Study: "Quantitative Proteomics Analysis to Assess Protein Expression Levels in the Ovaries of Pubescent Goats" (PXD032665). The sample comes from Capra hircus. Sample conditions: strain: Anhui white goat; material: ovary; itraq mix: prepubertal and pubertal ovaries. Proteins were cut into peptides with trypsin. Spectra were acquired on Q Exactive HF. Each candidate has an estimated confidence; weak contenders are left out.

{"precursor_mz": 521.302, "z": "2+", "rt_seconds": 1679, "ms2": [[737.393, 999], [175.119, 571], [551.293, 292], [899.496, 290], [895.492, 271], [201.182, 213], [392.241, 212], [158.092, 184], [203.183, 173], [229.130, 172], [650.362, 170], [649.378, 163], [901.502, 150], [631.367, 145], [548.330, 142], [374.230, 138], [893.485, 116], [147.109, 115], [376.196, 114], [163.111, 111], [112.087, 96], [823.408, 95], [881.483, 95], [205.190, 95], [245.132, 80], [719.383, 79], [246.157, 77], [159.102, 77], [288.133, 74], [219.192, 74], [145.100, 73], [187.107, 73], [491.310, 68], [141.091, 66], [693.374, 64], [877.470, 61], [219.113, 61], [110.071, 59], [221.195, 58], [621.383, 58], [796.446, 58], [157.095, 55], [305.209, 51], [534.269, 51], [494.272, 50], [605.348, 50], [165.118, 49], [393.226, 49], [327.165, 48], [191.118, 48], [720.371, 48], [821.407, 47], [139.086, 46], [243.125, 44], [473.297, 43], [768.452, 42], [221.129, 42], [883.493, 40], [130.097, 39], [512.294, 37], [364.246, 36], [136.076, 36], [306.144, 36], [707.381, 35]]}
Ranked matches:
1) (itraq8)-SVGTFAR | very high
PTMs: an iTRAQ 8-plex tag on the N-terminus | Chemical formula: C39[13C]7H76N13[15N]O13 | Share of listed intensity explained: 40% | Bonds covered: 6 of 6 | Source protein: Metastasis associated 1 (MTA1, A0A452G076) | Precursor neutral mass: 1040.589 Da | Order taken from the database: none
Peak identities:
* 175.119 = y1
* 246.157 = y2
* 393.226 = y3
* 494.272 = y4
* 551.293 = y5
* 650.362 = y6
* 392.241 = b1
* 491.310 = b2
* 548.330 = b3
* 649.378 = b4
* 796.446 = b5
* 158.092 = y1-NH3
* 229.130 = y2-NH3
* 376.196 = y3-NH3
* 534.269 = y5-NH3
* 473.297 = b2-H2O
* 631.367 = b4-H2O
* 364.246 = a1
* 621.383 = a4
* 768.452 = a5
* 512.294 = prec-H2O++
* 288.133 = int. GTF-H2O
* 306.144 = int. GTF
* 112.087 = imm. R-NH3